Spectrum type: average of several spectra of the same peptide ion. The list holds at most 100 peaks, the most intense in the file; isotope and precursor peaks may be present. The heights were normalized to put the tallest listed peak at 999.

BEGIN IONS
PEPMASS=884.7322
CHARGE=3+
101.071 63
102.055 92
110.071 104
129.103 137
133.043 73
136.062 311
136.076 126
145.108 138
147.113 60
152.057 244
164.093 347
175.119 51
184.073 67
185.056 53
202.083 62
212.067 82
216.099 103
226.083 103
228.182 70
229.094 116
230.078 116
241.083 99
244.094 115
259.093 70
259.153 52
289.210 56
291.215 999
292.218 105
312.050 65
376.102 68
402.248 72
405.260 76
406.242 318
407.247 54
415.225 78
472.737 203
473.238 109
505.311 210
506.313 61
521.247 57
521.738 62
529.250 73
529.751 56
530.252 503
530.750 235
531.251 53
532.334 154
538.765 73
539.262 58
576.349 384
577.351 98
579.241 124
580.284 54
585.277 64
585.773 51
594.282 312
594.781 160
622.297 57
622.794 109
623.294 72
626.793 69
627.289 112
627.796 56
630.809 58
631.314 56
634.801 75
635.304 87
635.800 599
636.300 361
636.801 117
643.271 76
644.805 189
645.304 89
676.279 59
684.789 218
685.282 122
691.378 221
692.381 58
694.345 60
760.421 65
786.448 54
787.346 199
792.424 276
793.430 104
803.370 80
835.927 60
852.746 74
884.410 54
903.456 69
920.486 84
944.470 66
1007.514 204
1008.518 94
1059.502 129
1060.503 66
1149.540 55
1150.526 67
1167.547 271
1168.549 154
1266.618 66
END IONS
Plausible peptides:
1) [iTRAQ4plex]-K[iTRAQ4plex]DNNS[Phospho]DDQTVC[Carbamidomethyl]SQTDAVDK[iTRAQ4plex] (confident)
Modified residues: an iTRAQ 4-plex tag on the N-terminus, an iTRAQ 4-plex tag on K1, phosphorylation on S5, carbamidomethylation on C11 and an iTRAQ 4-plex tag on K19; Formula: C94[13C]9H171N29[15N]3O45PS; Calculated mass: 2651.1747 Da; Matched intensity: 59%
Fragment matches:
y1: 291.215
y2: 406.242
y3: 505.311
y4: 576.349
y5: 691.378
y6: 792.424
y7: 920.486
y8: 1007.514
y9: 1167.547
y10: 1266.618
b2: 532.334
b4: 760.421
b7^2: 579.241
b8^2: 643.271
y7-17: 903.456
y9-18: 1149.540
y9-17: 1150.526
b5-98^2: 415.225
b6-98: 944.470
b6-98^2: 472.737
b7-98: 1059.502
b7-98^2: 530.252
b8-98^2: 594.282
b9-98^2: 644.805
b9-18^2: 684.789
b9-17^2: 685.282
b10-98^2: 694.345
int(DN-28): 202.083
int(SQ): 216.099
int(NN): 229.094
int(DN): 230.078
int(DQ): 244.094
immonium Q: 101.071
immonium C(cam): 133.043
intact tag: 145.108
y1 isotope: 292.218
y2 isotope: 407.247
b6-98^2 isotope: 473.238
y3 isotope: 506.313
b7-98^2 isotope: 530.750
b7-98^2 2nd isotope: 531.251
y4 isotope: 577.351
b8-98^2 isotope: 594.781
b9-98^2 isotope: 645.304
y5 isotope: 692.381
y6 isotope: 793.430
y8 isotope: 1008.518
b7-98 isotope: 1060.503
y9 isotope: 1168.549

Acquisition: The sample was prepared from Plasmodium falciparum. The experiment used HCD for fragmentation.